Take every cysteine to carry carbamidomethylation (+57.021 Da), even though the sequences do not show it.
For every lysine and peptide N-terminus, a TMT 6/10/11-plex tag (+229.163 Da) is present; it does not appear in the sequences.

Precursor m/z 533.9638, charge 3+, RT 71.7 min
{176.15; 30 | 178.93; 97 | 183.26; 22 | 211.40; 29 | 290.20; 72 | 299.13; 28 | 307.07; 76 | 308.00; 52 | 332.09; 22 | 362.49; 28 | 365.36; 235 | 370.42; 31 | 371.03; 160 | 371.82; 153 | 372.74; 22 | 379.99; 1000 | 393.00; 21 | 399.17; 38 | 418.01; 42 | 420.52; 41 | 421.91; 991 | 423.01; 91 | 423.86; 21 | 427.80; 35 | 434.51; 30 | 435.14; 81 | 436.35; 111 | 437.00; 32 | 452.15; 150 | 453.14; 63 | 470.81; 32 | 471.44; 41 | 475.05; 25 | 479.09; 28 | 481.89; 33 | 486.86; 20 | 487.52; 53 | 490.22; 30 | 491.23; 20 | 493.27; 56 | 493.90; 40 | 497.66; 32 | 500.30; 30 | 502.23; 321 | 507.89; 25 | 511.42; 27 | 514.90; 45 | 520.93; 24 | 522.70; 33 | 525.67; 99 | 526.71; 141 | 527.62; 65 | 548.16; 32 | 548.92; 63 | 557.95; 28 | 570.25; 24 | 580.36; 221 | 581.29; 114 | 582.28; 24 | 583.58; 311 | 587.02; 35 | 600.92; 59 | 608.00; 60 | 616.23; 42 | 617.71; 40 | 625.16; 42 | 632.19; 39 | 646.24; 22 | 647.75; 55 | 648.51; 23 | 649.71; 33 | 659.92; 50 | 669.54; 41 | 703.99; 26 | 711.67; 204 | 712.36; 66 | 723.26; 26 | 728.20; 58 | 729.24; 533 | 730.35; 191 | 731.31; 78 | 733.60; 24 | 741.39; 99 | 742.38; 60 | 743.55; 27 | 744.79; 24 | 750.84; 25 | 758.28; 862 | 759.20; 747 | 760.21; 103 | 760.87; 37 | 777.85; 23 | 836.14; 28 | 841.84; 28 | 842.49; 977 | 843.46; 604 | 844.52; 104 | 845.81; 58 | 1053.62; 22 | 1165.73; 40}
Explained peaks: 178.93 y(1)+, 307.07 y(2)+, 435.14 y(3)+, 548.16 y(4)+, 758.28 y(6)+, 616.23 b(3)+, 729.24 b(4)+, 365.36 b(4)++, 842.49 b(5)+, 421.91 b(5)++, 526.71 b(7)++, 1165.73 b(8)+, 583.58 b(8)++, 711.67 b(10)++, 730.35 b(4)+ iso1, 843.46 b(5)+ iso1
Potential peptides: {"WAELLPLLQQC": "99%"}
Modified residues: only the fixed ones
Molecular formula: C71[13C]4H119N16[15N]O19S
Theoretical neutral mass: 1598.8693 Da
Precursor mass error: +0.1 ppm
Matched intensity: 47%
Bonds covered: 7 of 10
Protein match: Ribonuclease inhibitor (RNH1, P13489)
Measured neutral mass: 1598.870 Da

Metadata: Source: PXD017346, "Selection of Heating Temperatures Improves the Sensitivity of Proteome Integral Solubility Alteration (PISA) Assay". Source organism: Homo sapiens. Enzyme used for proteolysis: trypsin. Instrument: Orbitrap Fusion; fragmentation: CID. Fragments were measured at unit resolution, so match them within 0.5 m/z.